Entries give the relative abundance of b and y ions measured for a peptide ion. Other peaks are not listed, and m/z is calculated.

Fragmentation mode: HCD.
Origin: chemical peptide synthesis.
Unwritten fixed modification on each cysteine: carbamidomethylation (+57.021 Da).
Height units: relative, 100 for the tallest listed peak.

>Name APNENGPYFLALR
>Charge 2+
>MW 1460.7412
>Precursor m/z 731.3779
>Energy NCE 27
| peak_mz | INTENSITY | assignment |
| ----- | ----- | ----- |
| 169.097 | 18 | b2 |
| 175.119 | 15 | y1 |
| 283.140 | 10 | b3 |
| 288.203 | 13 | y2 |
| 359.240 | 26 | y3 |
| 412.183 | 26 | b4 |
| 440.258 | 3 | y7²⁺ |
| 468.769 | 1 | y8²⁺ |
| 472.324 | 20 | y4 |
| 525.790 | 1 | y9²⁺ |
| 526.226 | 21 | b5 |
| 583.247 | 9 | b6 |
| 590.311 | 1 | y10²⁺ |
| 619.393 | 17 | y5 |
| 647.333 | 7 | y11²⁺ |
| 695.859 | 100 | y12²⁺ |
| 782.456 | 5 | y6 |
| 843.363 | 2 | b8 |
| 879.509 | 47 | y7 |
| 936.530 | 69 | y8 |
| 990.432 | 2 | b9 |
| 1050.573 | 56 | y9 |
| 1103.516 | 3 | b10 |
| 1174.553 | 2 | b11 |
| 1179.616 | 26 | y10 |
| 1287.637 | 3 | b12 |
| 1293.659 | 33 | y11 |

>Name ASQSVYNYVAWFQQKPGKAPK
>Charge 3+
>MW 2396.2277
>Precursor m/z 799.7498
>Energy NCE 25
| peak_mz | INTENSITY | assignment |
| ----- | ----- | ----- |
| 147.113 | 6 | y1 |
| 159.076 | 7 | b2 |
| 244.166 | 8 | y2 |
| 287.135 | 7 | b3 |
| 315.203 | 5 | y3 |
| 374.167 | 12 | b4 |
| 473.235 | 4 | b5 |
| 564.830 | 6 | y10²⁺ |
| 597.372 | 8 | y6 |
| 657.870 | 5 | y11²⁺ |
| 693.388 | 12 | y12²⁺ |
| 742.922 | 14 | y13²⁺ |
| 824.454 | 18 | y14²⁺ |
| 881.475 | 31 | y15²⁺ |
| 963.007 | 100 | y16²⁺ |
| 1012.541 | 19 | y17²⁺ |
| 1056.057 | 56 | y18²⁺ |
| 1120.087 | 8 | y19²⁺ |
| 1385.769 | 5 | y12 |

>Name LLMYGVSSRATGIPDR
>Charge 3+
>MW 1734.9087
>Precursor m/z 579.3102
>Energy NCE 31
| peak_mz | INTENSITY | assignment |
| ----- | ----- | ----- |
| 175.119 | 11 | y1 |
| 227.175 | 23 | b2 |
| 290.146 | 1 | y2 |
| 358.216 | 2 | b3 |
| 387.199 | 3 | y3 |
| 443.249 | 1 | y8²⁺ |
| 486.765 | 1 | y9²⁺ |
| 500.283 | 1 | y4 |
| 521.279 | 1 | b4 |
| 530.281 | 7 | y10²⁺ |
| 557.304 | 2 | y5 |
| 579.815 | 9 | y11²⁺ |
| 608.326 | 44 | y12²⁺ |
| 658.352 | 2 | y6 |
| 675.366 | 1 | b13²⁺ |
| 677.369 | 1 | b6 |
| 689.857 | 62 | y13²⁺ |
| 729.389 | 2 | y7 |
| 755.378 | 100 | y14²⁺ |
| 811.920 | 18 | y15²⁺ |
| 1059.554 | 1 | y10 |
| 1236.641 | 1 | b12 |

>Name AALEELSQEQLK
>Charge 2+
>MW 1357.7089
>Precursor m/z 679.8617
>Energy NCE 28
| peak_mz | INTENSITY | assignment |
| ----- | ----- | ----- |
| 143.081 | 14 | b2 |
| 147.113 | 18 | y1 |
| 256.166 | 35 | b3 |
| 260.197 | 15 | y2 |
| 385.208 | 22 | b4 |
| 388.255 | 12 | y3 |
| 423.240 | 2 | y7²⁺ |
| 514.251 | 25 | b5 |
| 517.298 | 21 | y4 |
| 552.283 | 4 | y9²⁺ |
| 608.825 | 17 | y10²⁺ |
| 627.335 | 13 | b6 |
| 644.343 | 3 | y11²⁺ |
| 645.357 | 19 | y5 |
| 714.367 | 7 | b7 |
| 732.389 | 100 | y6 |
| 845.473 | 60 | y7 |
| 971.468 | 4 | b9 |
| 974.515 | 74 | y8 |
| 1099.527 | 2 | b10 |
| 1103.558 | 53 | y9 |
| 1212.611 | 2 | b11 |
| 1216.642 | 10 | y10 |

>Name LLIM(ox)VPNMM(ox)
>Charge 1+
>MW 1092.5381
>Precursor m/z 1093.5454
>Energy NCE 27
| peak_mz | INTENSITY | assignment |
| ----- | ----- | ----- |
| 166.053 | 1 | y1 |
| 227.175 | 2 | b2 |
| 297.094 | 8 | y2 |
| 340.259 | 3 | b3 |
| 411.137 | 2 | y3 |
| 487.295 | 16 | b4 |
| 508.189 | 100 | y4 |
| 586.363 | 14 | b5 |
| 607.258 | 13 | y5 |
| 683.416 | 1 | b6 |
| 754.293 | 3 | y6 |
| 797.459 | 1 | b7 |
| 867.377 | 2 | y7 |
| 928.499 | 5 | b8 |

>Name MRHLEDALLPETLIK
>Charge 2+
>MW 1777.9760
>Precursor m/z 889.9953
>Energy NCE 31
| peak_mz | INTENSITY | assignment |
| ----- | ----- | ----- |
| 147.113 | 15 | y1 |
| 260.197 | 19 | y2 |
| 288.149 | 5 | b2 |
| 373.281 | 7 | y3 |
| 425.208 | 1 | b3 |
| 427.203 | 6 | b7²⁺ |
| 474.329 | 13 | y4 |
| 483.745 | 12 | b8²⁺ |
| 538.292 | 2 | b4 |
| 540.287 | 14 | b9²⁺ |
| 588.813 | 3 | b10²⁺ |
| 603.371 | 1 | y5 |
| 653.335 | 7 | b11²⁺ |
| 667.334 | 5 | b5 |
| 700.424 | 38 | y6 |
| 703.858 | 20 | b12²⁺ |
| 746.424 | 3 | y13²⁺ |
| 760.401 | 10 | b13²⁺ |
| 782.361 | 27 | b6 |
| 813.508 | 6 | y7 |
| 816.943 | 5 | b14²⁺ |
| 853.398 | 6 | b7 |
| 926.592 | 2 | y8 |
| 966.483 | 24 | b8 |
| 997.629 | 10 | y9 |
| 1079.567 | 100 | b9 |
| 1112.656 | 2 | y10 |
| 1176.619 | 1 | b10 |
| 1241.699 | 2 | y11 |
| 1305.662 | 11 | b11 |
| 1354.783 | 1 | y12 |
| 1406.710 | 6 | b12 |
| 1519.794 | 14 | b13 |
| 1632.878 | 7 | b14 |

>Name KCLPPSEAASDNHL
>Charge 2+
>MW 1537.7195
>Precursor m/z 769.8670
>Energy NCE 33
| peak_mz | INTENSITY | assignment |
| ----- | ----- | ----- |
| 269.161 | 30 | y2 |
| 289.133 | 43 | b2 |
| 383.204 | 20 | y3 |
| 402.217 | 63 | b3 |
| 498.231 | 5 | y4 |
| 499.270 | 5 | b4 |
| 520.736 | 7 | y10²⁺ |
| 569.262 | 65 | y11²⁺ |
| 585.263 | 16 | y5 |
| 656.300 | 12 | y6 |
| 683.354 | 2 | b6 |
| 704.320 | 6 | b13²⁺ |
| 727.337 | 14 | y7 |
| 856.380 | 5 | y8 |
| 943.412 | 15 | y9 |
| 954.471 | 2 | b9 |
| 1040.464 | 36 | y10 |
| 1137.517 | 100 | y11 |
| 1156.530 | 5 | b11 |
| 1250.601 | 8 | y12 |
| 1270.573 | 8 | b12 |

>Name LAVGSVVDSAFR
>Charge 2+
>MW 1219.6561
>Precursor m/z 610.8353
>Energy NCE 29
| peak_mz | INTENSITY | assignment |
| ----- | ----- | ----- |
| 175.119 | 4 | y1 |
| 185.128 | 68 | b2 |
| 284.197 | 11 | b3 |
| 322.187 | 3 | y2 |
| 341.218 | 6 | b4 |
| 347.680 | 1 | y6²⁺ |
| 393.224 | 4 | y3 |
| 397.214 | 1 | y7²⁺ |
| 428.250 | 5 | b5 |
| 440.730 | 2 | y8²⁺ |
| 469.241 | 1 | y9²⁺ |
| 480.257 | 21 | y4 |
| 518.775 | 13 | y10²⁺ |
| 527.319 | 4 | b6 |
| 554.293 | 2 | y11²⁺ |
| 595.283 | 36 | y5 |
| 626.387 | 1 | b7 |
| 694.352 | 70 | y6 |
| 741.414 | 1 | b8 |
| 793.420 | 27 | y7 |
| 828.446 | 1 | b9 |
| 880.452 | 27 | y8 |
| 937.474 | 100 | y9 |
| 1036.542 | 35 | y10 |
| 1107.579 | 8 | y11 |

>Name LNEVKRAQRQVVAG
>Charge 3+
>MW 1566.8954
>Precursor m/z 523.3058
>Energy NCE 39
| peak_mz | INTENSITY | assignment |
| ----- | ----- | ----- |
| 147.076 | 11 | y2 |
| 228.134 | 13 | b2 |
| 246.145 | 1 | y3 |
| 357.177 | 3 | b3 |
| 473.272 | 1 | y5 |
| 492.789 | 4 | y9²⁺ |
| 548.323 | 10 | b9²⁺ |
| 556.836 | 17 | y10²⁺ |
| 606.370 | 32 | y11²⁺ |
| 612.352 | 5 | b10²⁺ |
| 629.373 | 2 | y6 |
| 661.886 | 15 | b11²⁺ |
| 670.891 | 55 | y12²⁺ |
| 711.420 | 6 | b12²⁺ |
| 727.913 | 100 | y13²⁺ |
| 757.432 | 2 | y7 |
| 828.469 | 6 | y8 |
| 939.537 | 1 | b8 |
| 984.570 | 1 | y9 |
| 1095.638 | 2 | b9 |

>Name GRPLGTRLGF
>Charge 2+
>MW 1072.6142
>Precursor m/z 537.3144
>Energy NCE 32
| peak_mz | INTENSITY | assignment |
| ----- | ----- | ----- |
| 166.086 | 12 | y1 |
| 214.130 | 40 | b2 |
| 223.108 | 10 | y2 |
| 336.192 | 2 | y3 |
| 369.722 | 12 | b7²⁺ |
| 424.267 | 3 | b4 |
| 426.264 | 2 | b8²⁺ |
| 430.753 | 26 | y8²⁺ |
| 454.775 | 3 | b9²⁺ |
| 492.293 | 2 | y4 |
| 508.804 | 3 | y9²⁺ |
| 582.336 | 3 | b6 |
| 650.362 | 18 | y6 |
| 763.446 | 8 | y7 |
| 860.499 | 100 | y8 |

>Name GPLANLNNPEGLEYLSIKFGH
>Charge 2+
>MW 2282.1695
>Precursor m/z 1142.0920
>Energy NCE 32
| peak_mz | INTENSITY | assignment |
| ----- | ----- | ----- |
| 155.081 | 29 | b2 |
| 156.077 | 40 | y1 |
| 213.098 | 45 | y2 |
| 268.166 | 33 | b3 |
| 339.203 | 20 | b4 |
| 360.167 | 71 | y3 |
| 453.246 | 19 | b5 |
| 488.262 | 100 | y4 |
| 566.330 | 22 | b6 |
| 601.346 | 28 | y5 |
| 680.373 | 16 | b7 |
| 688.378 | 79 | y6 |
| 745.388 | 14 | y13²⁺ |
| 794.416 | 25 | b8 |
| 801.462 | 30 | y7 |
| 802.409 | 13 | y14²⁺ |
| 859.431 | 3 | y15²⁺ |
| 964.525 | 39 | y8 |
| 1020.511 | 8 | b10 |
| 1077.532 | 4 | b11 |
| 1093.568 | 29 | y9 |
| 1190.616 | 5 | b12 |
| 1206.652 | 11 | y10 |
| 1263.673 | 32 | y11 |
| 1319.659 | 4 | b13 |
| 1392.716 | 10 | y12 |
| 1489.769 | 79 | y13 |
| 1603.812 | 10 | y14 |
| 1717.854 | 10 | y15 |
| 1830.938 | 3 | y16 |

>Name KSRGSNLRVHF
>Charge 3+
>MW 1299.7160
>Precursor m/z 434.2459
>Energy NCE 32
| peak_mz | INTENSITY | assignment |
| ----- | ----- | ----- |
| 166.086 | 60 | y1 |
| 216.134 | 1 | b2 |
| 303.145 | 11 | y2 |
| 315.670 | 1 | b6²⁺ |
| 336.203 | 1 | y5²⁺ |
| 372.235 | 1 | b3 |
| 393.224 | 1 | y6²⁺ |
| 402.214 | 3 | y3 |
| 450.262 | 47 | b8²⁺ |
| 465.251 | 2 | y8²⁺ |
| 499.796 | 15 | b9²⁺ |
| 543.302 | 1 | y9²⁺ |
| 558.315 | 6 | y4 |
| 568.326 | 100 | b10²⁺ |
| 586.818 | 40 | y10²⁺ |
| 630.332 | 4 | b6 |
| 671.399 | 3 | y5 |
| 743.416 | 3 | b7 |
| 785.442 | 1 | y6 |
| 929.495 | 2 | y8 |
| 998.585 | 2 | b9 |

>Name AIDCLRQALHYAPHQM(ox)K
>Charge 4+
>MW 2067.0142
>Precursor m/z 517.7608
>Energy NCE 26
| peak_mz | INTENSITY | assignment |
| ----- | ----- | ----- |
| 147.113 | 1 | y1 |
| 185.128 | 8 | b2 |
| 294.148 | 1 | y2 |
| 300.155 | 1 | b3 |
| 328.663 | 1 | y5²⁺ |
| 343.164 | 1 | y8³⁺ |
| 422.207 | 1 | y3 |
| 445.713 | 1 | y7²⁺ |
| 464.737 | 1 | b8²⁺ |
| 499.258 | 3 | y12³⁺ |
| 514.243 | 4 | y8²⁺ |
| 536.952 | 2 | y13³⁺ |
| 559.266 | 1 | y4 |
| 589.809 | 1 | b10²⁺ |
| 590.296 | 9 | y14³⁺ |
| 592.298 | 1 | b15³⁺ |
| 606.303 | 3 | y10²⁺ |
| 628.638 | 100 | y15³⁺ |
| 641.310 | 2 | b16³⁺ |
| 656.318 | 5 | y5 |
| 666.333 | 14 | y16³⁺ |
| 670.332 | 2 | y11²⁺ |
| 671.340 | 3 | b11²⁺ |
| 727.356 | 4 | y6 |
| 857.430 | 3 | b7 |
| 890.419 | 3 | y7 |
| 1041.551 | 1 | b9 |